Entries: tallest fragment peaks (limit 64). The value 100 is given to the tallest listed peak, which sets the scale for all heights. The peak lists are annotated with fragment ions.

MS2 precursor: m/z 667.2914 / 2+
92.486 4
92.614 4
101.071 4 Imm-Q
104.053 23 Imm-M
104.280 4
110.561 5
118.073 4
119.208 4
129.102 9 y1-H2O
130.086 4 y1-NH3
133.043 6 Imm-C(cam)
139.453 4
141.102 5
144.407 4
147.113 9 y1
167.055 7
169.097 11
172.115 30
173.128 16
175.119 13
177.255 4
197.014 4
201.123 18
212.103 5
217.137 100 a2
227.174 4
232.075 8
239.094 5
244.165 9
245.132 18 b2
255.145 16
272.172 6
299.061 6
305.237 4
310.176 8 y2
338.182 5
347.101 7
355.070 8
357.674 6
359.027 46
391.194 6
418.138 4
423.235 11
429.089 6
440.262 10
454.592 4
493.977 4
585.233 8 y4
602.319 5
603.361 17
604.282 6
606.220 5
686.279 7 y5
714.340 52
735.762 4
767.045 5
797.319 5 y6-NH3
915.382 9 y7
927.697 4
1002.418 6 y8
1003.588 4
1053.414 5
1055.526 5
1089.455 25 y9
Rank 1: MISSTQTC(+57.02)DYK (prob. 99%)
PTMs: carbamidomethylation on C8
Calculated monoisotopic mass: 1332.5690 Da
Precursor error: -0.6 ppm
Share of listed intensity explained: 36%
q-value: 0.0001
Organism: Sparus aurata

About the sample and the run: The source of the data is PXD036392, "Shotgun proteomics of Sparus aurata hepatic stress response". Material from Sparus aurata was analysed. Experimental condition: material: liver; trial: net handling; time: 45 days. Proteins were subjected to digestion with trypsin. Run on Q Exactive.